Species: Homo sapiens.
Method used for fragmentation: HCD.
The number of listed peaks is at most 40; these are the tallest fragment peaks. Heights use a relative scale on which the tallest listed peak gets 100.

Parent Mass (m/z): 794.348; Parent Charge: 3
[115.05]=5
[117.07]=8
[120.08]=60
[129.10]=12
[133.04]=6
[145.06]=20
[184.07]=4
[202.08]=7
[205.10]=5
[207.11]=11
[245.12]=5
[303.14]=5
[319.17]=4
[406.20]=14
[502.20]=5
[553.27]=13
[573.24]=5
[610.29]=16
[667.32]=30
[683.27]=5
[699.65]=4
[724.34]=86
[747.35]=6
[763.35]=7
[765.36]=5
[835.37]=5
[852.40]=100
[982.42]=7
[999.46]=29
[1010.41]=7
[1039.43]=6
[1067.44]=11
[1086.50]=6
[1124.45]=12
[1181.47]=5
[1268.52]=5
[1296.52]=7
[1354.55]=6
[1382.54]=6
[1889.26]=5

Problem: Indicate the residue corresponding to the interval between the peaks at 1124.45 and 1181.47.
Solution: Delta = 57.02; match: glycine (G) (residue mass 57.02).

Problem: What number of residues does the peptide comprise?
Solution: 28 residues.

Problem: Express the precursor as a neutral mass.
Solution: 2380.022 Da, found by subtracting 1.00728 from the m/z and multiplying the difference by 3.

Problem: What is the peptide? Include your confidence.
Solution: SGGGGGRFSSC[Carbamidomethyl]GGGGGSFGAGGGFGSRS
Assignment confidence: 99%

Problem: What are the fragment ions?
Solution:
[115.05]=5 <int. GG>
[117.07]=8 <a2>
[120.08]=60 <Imm-F>
[129.10]=12 <?>
[133.04]=6 <Imm-C(cam)>
[145.06]=20 <b2>
[184.07]=4 <b3-18>
[202.08]=7 <b3>
[205.10]=5 <int. FG>
[207.11]=11 <?>
[245.12]=5 <y2-17>
[303.14]=5 <?>
[319.17]=4 <?>
[406.20]=14 <y4>
[502.20]=5 <?>
[553.27]=13 <y5>
[573.24]=5 <?>
[610.29]=16 <y6>
[667.32]=30 <y7>
[683.27]=5 <b17-17^2>
[699.65]=4 <?>
[724.34]=86 <y8>
[747.35]=6 <?>
[763.35]=7 <b9>
[765.36]=5 <?>
[835.37]=5 <y10-17>
[852.40]=100 <y10>
[982.42]=7 <a11>
[999.46]=29 <y11>
[1010.41]=7 <b11>
[1039.43]=6 <a12>
[1067.44]=11 <b12>
[1086.50]=6 <y12>
[1124.45]=12 <b13>
[1181.47]=5 <b14>
[1268.52]=5 <?>
[1296.52]=7 <?>
[1354.55]=6 <a17>
[1382.54]=6 <b17>
[1889.26]=5 <?>

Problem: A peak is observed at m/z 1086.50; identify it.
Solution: That's y12 at m/z 1086.50, in other words the last 12 residues (SFGAGGGFGSRS), charge 1+.

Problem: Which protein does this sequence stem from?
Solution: Keratin, type II cytoskeletal 1 (KRT1, P04264), residues 39 to 66.